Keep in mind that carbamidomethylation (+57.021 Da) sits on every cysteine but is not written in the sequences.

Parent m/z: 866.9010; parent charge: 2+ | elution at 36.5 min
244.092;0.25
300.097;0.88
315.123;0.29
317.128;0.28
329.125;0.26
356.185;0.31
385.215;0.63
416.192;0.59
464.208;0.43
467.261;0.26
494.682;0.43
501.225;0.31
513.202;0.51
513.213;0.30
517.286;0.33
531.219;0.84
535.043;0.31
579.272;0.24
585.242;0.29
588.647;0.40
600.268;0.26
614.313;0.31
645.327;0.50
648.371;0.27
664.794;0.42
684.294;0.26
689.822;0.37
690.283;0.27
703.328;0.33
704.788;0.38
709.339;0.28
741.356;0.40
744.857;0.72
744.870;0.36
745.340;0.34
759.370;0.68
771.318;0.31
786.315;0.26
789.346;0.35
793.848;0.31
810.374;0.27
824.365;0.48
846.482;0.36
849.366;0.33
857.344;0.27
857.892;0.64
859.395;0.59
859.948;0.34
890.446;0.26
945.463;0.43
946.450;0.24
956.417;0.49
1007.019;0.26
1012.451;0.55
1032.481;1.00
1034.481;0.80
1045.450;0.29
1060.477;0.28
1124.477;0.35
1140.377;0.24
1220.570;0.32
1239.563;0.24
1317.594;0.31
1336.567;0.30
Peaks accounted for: y3 +HTK at 385.215 | y5 +PY at 645.327 | y6 +N at 759.370 | y8 +SW at 1032.481 | y11 +DAV at 1317.594 | b3 +NMA at 317.128 | b4 +V at 416.192 | b5 +D at 531.219 | b14^2+ at 793.848 | y6-18 at 741.356 | b3-17 at 300.097 | b5-18 at 513.213 | b7-17 at 684.294 | b8-17 at 771.318 | b9-18 at 956.417 | prec-18^2+ at 857.892
Peptide call: NMAVDAVSWNPYHTK - 99%
PTMs: none
Formula: C77H113N21O23S
Theoretical neutral mass: 1731.8039 Da
Matched intensity: 33%
Backbone bonds with an ion: 8 of 14
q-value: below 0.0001
Neutral mass: 1731.787 Da
Specificity: one end was not made by the enzyme
Stretches of unproven order: N1-A3, A6-V7, S8-W9, P11-Y12, H13-T14

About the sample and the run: The sample: organism: Macaca fascicularis; material: sperm. Digested with trypsin. MS used: timsTOF Pro.